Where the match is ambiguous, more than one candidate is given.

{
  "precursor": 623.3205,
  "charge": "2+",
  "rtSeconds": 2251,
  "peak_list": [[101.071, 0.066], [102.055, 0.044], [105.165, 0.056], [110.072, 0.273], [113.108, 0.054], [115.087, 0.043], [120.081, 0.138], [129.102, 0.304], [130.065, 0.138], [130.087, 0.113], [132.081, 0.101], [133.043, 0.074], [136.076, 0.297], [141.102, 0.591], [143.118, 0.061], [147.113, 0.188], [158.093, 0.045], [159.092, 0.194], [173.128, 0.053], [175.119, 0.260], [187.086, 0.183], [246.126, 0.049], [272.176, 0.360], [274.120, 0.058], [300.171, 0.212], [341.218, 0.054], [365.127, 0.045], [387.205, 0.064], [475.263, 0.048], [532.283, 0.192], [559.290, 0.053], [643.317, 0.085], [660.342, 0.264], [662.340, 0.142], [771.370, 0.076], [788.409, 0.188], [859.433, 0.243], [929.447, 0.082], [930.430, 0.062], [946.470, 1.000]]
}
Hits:
1. LWSAQQGNSVR: high, 99%
Modifications: none; Calculated monoisotopic mass: 1244.6262 Da; Bonds covered: 7 of 10; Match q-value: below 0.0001; Protein's organism: Homo sapiens; Residues whose order the peaks leave open: L1-W2, N8-V10
Annotated peaks:
101.071 → imm(Q)
158.093 → y1-NH3
159.092 → imm(W)
175.119 → y1
246.126 → WS-CO internal
272.176 → a2
274.120 → WS internal
300.171 → b2
387.205 → b3
475.263 → y4
532.283 → y5
643.317 → y6-NH3
660.342 → y6
771.370 → b7
788.409 → y7
859.433 → y8
929.447 → y9-NH3
946.470 → y9

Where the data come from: Species of origin: Homo sapiens. Conditions of this sample: strain: VCaP; material: prostate cancer cell line. The protein sample was treated with trypsin for digestion. Spectra were recorded on Q Exactive Plus using HCD fragmentation.